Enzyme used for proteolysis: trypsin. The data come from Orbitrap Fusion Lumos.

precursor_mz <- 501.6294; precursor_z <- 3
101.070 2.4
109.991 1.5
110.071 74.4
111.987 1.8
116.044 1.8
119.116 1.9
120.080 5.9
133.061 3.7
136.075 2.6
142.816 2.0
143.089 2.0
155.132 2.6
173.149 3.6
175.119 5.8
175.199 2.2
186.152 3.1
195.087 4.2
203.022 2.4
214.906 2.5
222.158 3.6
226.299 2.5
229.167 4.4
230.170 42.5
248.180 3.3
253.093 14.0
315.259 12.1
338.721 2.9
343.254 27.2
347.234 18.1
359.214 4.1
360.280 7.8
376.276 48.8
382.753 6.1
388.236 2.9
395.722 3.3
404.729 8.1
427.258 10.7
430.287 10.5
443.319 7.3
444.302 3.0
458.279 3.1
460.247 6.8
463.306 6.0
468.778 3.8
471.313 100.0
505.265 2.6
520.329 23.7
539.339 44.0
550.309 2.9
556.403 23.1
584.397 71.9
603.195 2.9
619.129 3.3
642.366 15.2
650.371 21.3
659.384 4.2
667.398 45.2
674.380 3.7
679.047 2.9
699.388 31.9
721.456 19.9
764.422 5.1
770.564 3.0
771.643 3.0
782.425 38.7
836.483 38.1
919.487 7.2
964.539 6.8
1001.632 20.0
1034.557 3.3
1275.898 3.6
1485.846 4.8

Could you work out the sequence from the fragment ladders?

From precursor m/z 501.6294 and charge 3+, the neutral mass comes to 1501.866 Da.

y series, C-terminal end first, starting from the mass of water plus a proton (19.018):
y1 376.276: +357.258 = K(+229.16)
y2 539.339: +163.063 = Y
y3 667.398: +128.059 = Q
y4 782.425: +115.027 = D
y5 919.487: +137.062 = H
From the final y ion to the whole peptide (MH+): 583.39 = an unresolved gap

Stepping through the b ions from the N-terminus, beginning from a proton (1.007):
b1 343.254: +342.247 = L/I with the terminal +229.16
b2 471.313: +128.059 = Q
b3 584.397: +113.084 = L/I
b4 721.456: +137.059 = H
b5 836.483: +115.027 = D
b6 964.539: +128.056 = Q
From the final b ion to the full peptide (MH+, water subtracted): 520.32 = a mass that would fit K(+229.16) + Y

We match the spectrum to (tmt)-LQLHDQYK(tmt), calculated mass 1501.866 Da. The masses do not tell L from I, so that choice is not read from the ladders.

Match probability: 0.99
Fragment annotation:
471.313: b2
110.071: imm(H)
584.397: b3
376.276: y1
667.398: y3
539.339: y2
230.170: intact tag
782.425: y4
836.483: b5
343.254: b1
556.403: a3
650.371: y3-NH3
721.456: b4
253.093: internal-HD
315.259: a1
443.319: a2
919.487: y5
964.539: b6
460.247: y5^2
764.422: y4-H2O
136.075: imm(Y)
101.070: imm(Q)